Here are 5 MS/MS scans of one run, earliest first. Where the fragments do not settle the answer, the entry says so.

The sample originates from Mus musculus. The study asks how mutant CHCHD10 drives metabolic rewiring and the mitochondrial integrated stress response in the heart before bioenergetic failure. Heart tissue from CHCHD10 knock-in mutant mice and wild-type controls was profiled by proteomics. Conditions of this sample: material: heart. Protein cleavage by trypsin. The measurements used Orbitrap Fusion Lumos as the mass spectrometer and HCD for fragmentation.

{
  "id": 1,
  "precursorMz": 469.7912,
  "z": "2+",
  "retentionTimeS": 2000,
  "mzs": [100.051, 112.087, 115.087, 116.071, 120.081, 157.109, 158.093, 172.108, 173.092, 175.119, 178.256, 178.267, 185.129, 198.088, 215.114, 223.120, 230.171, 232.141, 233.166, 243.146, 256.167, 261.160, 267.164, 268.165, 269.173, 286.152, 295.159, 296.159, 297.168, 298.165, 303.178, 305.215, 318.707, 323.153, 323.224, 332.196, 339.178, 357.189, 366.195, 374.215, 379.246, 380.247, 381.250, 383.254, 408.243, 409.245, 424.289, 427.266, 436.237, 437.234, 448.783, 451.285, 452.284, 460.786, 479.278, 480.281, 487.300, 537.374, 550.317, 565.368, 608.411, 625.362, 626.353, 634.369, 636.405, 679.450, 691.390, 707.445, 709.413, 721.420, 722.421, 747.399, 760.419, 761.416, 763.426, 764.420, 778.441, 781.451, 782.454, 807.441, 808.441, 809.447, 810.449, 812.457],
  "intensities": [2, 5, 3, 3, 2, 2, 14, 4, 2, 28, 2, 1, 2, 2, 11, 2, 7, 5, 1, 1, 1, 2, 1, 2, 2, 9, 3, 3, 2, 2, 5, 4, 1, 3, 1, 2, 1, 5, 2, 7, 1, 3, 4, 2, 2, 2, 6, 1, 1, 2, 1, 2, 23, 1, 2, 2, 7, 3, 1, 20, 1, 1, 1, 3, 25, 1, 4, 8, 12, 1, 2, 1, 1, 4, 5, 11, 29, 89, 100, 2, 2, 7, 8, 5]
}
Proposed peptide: no peptide assigned
Observed mass: 937.568 Da

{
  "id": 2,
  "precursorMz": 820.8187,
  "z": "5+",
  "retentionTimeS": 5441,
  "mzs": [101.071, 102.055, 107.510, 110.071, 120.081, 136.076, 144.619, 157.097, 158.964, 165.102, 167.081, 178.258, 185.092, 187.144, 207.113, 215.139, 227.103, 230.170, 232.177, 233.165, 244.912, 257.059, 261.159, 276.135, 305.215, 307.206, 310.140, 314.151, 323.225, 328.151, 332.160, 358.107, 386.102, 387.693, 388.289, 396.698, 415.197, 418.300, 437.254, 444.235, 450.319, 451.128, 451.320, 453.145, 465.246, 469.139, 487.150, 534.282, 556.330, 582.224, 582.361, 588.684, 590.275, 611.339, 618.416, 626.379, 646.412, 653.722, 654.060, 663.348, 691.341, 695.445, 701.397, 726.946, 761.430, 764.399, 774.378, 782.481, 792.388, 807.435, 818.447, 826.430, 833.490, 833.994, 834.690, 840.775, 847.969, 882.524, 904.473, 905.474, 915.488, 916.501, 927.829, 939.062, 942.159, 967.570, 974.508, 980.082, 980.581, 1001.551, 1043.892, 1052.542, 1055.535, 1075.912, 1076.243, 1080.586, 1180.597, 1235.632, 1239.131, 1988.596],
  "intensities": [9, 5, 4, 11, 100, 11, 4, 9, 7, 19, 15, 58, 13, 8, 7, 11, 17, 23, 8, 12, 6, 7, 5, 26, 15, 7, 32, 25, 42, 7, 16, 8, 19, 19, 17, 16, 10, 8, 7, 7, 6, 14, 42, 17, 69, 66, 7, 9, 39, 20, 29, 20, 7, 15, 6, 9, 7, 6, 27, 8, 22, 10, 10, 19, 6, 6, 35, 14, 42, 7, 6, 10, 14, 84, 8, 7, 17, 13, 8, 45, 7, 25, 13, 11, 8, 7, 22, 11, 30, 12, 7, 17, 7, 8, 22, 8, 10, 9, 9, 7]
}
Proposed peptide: unknown
Observed mass: 4099.057 Da

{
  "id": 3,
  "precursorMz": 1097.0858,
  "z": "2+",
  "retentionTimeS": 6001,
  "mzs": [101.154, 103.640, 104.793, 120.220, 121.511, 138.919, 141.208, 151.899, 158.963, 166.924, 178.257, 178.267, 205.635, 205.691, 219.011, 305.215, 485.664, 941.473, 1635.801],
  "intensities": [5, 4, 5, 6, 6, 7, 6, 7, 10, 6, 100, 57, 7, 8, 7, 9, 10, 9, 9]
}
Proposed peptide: none found
Observed mass: 2192.157 Da

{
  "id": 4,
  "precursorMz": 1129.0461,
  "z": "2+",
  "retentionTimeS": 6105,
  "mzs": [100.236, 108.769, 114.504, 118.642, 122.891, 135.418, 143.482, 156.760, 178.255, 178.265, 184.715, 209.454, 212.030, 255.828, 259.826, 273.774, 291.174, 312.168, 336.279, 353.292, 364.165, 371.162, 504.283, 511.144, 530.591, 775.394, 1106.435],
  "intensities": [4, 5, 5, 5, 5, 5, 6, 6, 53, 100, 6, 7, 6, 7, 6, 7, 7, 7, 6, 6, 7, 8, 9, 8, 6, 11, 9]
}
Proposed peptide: unknown
Observed mass: 2256.078 Da

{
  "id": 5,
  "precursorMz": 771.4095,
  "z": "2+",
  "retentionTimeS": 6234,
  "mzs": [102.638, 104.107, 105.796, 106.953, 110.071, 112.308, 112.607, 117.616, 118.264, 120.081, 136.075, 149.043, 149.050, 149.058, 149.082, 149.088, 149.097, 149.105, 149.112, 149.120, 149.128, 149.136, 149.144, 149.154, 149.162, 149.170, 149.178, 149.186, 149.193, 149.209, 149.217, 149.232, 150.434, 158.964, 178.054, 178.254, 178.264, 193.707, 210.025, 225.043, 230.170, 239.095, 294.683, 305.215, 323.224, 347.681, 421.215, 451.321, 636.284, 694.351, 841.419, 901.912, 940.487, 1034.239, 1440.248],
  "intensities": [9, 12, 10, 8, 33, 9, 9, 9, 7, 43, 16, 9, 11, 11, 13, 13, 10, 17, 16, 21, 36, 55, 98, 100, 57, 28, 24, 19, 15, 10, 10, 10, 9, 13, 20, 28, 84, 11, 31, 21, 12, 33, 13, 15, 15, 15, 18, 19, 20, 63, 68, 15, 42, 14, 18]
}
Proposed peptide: unassigned
Observed mass: 1540.804 Da